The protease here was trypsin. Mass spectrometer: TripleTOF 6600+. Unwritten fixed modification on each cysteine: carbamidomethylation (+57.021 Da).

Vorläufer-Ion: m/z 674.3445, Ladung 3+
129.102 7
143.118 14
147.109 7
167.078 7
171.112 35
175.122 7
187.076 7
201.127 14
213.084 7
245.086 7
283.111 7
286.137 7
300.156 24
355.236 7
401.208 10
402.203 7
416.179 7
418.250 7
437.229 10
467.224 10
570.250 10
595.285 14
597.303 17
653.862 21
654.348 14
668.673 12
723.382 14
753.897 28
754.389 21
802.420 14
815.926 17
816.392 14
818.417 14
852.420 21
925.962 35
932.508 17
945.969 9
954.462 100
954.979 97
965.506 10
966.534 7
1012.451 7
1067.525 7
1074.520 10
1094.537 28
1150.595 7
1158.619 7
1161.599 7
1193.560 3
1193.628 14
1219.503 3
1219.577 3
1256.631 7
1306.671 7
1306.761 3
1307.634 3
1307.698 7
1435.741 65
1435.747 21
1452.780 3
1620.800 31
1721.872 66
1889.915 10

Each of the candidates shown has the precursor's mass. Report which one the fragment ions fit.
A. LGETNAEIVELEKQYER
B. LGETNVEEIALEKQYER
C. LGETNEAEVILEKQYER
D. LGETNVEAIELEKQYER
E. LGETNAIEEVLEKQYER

A: LGETNAEIVELEKQYER.

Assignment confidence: 99%
Assignments: a2 at 143.118 | b2 at 171.112 | y1 at 175.122 | b3 at 300.156 | b4 at 401.208 | internal-ETNA at 416.179 | y3 at 467.224 | y4 at 595.285 | y9++ at 597.303 | y10++ at 653.862 | precursor-NH3+++ at 668.673 | y5 at 723.382 | y12++ at 753.897 | y6 at 852.420 | y15++ at 925.962 | y16-NH3++ at 945.969 | y16++ at 954.462 | y7 at 965.506 | y8 at 1094.537 | y9 at 1193.628 | y11 at 1435.741 | y13 at 1620.800 | y14 at 1721.872 | y16-H2O at 1889.915